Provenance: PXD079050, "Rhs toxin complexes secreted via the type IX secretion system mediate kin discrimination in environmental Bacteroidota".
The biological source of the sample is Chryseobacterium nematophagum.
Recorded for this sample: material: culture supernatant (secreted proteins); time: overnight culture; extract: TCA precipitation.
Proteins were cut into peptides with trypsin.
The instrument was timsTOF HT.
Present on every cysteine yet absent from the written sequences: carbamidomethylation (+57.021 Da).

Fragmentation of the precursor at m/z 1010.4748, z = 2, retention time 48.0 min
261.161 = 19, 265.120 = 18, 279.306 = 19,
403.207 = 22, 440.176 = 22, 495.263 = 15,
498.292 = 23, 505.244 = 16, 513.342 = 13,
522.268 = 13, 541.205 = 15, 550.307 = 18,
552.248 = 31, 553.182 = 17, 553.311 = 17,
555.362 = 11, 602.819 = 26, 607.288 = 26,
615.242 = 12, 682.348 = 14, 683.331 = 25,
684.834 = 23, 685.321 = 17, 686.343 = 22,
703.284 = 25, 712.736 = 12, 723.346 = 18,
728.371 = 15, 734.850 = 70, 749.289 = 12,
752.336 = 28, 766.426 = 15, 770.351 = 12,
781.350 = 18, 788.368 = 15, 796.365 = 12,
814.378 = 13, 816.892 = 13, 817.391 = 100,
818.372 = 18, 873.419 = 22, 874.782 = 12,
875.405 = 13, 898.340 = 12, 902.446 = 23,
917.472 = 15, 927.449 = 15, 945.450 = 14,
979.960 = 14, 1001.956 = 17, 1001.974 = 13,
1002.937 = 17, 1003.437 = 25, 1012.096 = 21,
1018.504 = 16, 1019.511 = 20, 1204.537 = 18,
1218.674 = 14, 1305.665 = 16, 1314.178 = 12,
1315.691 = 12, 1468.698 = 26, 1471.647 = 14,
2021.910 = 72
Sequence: MSGIYTYGETVHMFVER (90%)
Modified residues: none
Molecular formula: C90H134N22O27S2
Explained intensity: 16%
Bond coverage: 4 of 16
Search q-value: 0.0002
Protein: 4-hydroxyphenylpyruvate dioxygenase (hppD, A0A3M7THX7)
Protein positions: 135-151
Protein's organism: Chryseobacterium nematophagum
Order not shown by the fragments: M1-Y5, T6-E9, V11-M13, F14-R17
Peaks accounted for: 550.31 (y4+), 552.25 (b5+), 734.85 (y12++), 917.47 (y7+), 1001.96 (precursor-NH3++), 1018.50 (y8+), 1019.51 (y8+ iso1), 1468.70 (y12+)